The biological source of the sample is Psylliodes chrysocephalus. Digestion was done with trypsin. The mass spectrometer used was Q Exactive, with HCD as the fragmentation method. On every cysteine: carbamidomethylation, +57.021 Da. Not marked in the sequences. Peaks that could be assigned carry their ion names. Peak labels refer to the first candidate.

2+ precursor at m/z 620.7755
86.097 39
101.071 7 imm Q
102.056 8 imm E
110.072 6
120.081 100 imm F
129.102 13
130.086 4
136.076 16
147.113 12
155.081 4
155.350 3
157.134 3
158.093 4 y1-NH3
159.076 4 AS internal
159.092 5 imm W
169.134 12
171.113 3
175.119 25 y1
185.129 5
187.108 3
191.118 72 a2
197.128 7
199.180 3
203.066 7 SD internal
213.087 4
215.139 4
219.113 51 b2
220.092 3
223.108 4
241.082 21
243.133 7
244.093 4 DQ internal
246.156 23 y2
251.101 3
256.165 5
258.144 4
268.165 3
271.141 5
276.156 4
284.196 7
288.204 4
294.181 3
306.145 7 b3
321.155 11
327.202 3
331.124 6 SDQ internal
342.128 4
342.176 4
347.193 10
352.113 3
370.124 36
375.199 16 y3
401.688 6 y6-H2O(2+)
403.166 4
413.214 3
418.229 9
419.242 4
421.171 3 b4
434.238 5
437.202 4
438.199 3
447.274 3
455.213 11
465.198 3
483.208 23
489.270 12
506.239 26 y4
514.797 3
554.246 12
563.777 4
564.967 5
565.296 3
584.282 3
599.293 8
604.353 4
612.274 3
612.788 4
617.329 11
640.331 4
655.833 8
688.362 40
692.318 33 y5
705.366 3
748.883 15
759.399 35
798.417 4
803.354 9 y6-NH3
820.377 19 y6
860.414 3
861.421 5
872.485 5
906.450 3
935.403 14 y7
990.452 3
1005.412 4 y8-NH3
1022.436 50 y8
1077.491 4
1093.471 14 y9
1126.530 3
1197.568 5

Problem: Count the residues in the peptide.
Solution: 10 residues long.

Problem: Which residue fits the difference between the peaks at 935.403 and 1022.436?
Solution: Gap 87.033: serine (S), residue mass 87.032.

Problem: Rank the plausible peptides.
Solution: FASDQWMEAR (prob. 99%)

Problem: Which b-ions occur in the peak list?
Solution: b2, b3 and b4.

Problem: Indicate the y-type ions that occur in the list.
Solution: y1, y2, y3, y4, y5, y6, y7, y8 and y9.

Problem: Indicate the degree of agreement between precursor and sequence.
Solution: Against the calculated m/z of 620.7744, the error is +1.8 ppm.

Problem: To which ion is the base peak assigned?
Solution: m/z 120.081 represents imm F, namely the immonium ion of phenylalanine.